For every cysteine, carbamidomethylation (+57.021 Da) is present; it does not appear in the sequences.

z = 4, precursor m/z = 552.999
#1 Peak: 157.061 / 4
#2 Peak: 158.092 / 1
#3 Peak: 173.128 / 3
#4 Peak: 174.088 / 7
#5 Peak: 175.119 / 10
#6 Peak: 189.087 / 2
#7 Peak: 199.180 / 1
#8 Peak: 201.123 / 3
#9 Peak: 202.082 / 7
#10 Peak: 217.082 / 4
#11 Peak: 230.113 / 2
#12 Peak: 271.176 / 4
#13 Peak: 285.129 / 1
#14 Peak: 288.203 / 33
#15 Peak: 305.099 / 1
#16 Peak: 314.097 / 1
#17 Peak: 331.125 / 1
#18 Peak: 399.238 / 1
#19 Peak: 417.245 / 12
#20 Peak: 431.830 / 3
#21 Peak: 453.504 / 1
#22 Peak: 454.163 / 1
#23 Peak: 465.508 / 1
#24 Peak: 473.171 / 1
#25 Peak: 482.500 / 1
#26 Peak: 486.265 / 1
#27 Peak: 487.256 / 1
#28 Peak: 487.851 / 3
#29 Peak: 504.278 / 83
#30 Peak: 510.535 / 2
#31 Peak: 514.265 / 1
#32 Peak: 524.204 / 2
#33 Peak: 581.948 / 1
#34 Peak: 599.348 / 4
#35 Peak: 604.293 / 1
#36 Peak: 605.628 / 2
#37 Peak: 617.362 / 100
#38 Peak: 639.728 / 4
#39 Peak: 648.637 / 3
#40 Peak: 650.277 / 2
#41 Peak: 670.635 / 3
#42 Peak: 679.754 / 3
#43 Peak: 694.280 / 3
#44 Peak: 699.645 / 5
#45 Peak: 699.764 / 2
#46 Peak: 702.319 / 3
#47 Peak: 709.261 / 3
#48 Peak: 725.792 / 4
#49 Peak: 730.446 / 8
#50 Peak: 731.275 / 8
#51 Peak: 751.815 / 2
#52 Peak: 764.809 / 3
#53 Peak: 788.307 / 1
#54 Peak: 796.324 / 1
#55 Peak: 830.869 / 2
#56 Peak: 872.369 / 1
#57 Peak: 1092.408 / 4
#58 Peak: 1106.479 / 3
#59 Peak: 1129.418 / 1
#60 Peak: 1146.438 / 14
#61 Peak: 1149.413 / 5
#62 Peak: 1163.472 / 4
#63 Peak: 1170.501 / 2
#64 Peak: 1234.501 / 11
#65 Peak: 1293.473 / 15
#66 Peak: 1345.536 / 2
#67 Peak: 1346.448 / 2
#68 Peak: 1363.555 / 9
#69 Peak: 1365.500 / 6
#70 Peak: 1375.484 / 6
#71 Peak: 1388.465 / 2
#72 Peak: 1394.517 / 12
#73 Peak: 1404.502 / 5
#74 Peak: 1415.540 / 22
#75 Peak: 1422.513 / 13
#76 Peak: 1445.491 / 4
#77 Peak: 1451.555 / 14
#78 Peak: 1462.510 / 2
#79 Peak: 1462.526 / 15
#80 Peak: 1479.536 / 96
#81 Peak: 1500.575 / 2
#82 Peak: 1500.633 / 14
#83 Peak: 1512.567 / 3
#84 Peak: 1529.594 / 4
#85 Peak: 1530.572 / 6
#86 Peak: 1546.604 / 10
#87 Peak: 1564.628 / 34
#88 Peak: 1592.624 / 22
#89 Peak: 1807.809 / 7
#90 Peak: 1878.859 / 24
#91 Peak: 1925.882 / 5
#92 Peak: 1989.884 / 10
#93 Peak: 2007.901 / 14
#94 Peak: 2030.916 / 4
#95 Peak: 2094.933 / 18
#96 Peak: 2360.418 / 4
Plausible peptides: unidentified
Observed mass: 2207.967 Da

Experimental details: Source organism: Arabidopsis thaliana. The sample: strain: Col-0; material: root; treatment: biotin 150 µM, 1 h; extract: streptavidin pull-down of biotinylated proteins. The peptides result from digestion with trypsin. Acquired on Q Exactive HF. These are deconvoluted peaks, so an ion of higher charge, the precursor included, can appear at its 1+ m/z.